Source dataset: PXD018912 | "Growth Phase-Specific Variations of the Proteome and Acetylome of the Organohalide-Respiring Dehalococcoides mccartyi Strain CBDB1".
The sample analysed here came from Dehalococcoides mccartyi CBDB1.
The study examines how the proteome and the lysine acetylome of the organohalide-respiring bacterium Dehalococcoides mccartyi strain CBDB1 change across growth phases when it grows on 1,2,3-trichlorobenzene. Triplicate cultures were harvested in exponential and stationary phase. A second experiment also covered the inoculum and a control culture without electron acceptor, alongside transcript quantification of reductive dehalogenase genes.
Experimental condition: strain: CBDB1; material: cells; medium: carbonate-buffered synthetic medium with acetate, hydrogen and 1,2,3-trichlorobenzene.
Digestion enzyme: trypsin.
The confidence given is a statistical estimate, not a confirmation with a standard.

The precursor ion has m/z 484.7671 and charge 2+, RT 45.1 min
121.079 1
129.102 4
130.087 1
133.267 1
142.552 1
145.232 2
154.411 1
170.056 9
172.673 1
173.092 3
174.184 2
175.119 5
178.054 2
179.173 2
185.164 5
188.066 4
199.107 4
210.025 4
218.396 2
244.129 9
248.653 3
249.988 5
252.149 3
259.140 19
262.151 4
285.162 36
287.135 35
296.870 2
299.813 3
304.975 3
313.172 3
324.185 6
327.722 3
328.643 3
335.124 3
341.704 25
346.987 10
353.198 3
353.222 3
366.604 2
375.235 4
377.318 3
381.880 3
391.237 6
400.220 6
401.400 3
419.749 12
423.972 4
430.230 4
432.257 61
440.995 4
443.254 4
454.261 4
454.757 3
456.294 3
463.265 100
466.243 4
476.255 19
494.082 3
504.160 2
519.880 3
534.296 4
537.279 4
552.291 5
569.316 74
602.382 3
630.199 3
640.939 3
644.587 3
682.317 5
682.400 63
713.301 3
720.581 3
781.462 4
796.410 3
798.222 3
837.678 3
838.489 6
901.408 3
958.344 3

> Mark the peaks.
175.119 y1
262.151 y2
375.235 y3
432.257 y4
569.316 y5
285.162 y5^2+
682.400 y6
341.704 y6^2+
781.462 y7
391.237 y7^2+
838.489 y8
419.749 y8^2+
188.066 b2
287.135 b3
400.220 b4
537.279 b5
552.291 y5-17
170.056 b2-18
259.140 a3
476.255 prec-17^2+

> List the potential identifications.
(+43.01)-SGVLHGLSR
How sure: probable, 90%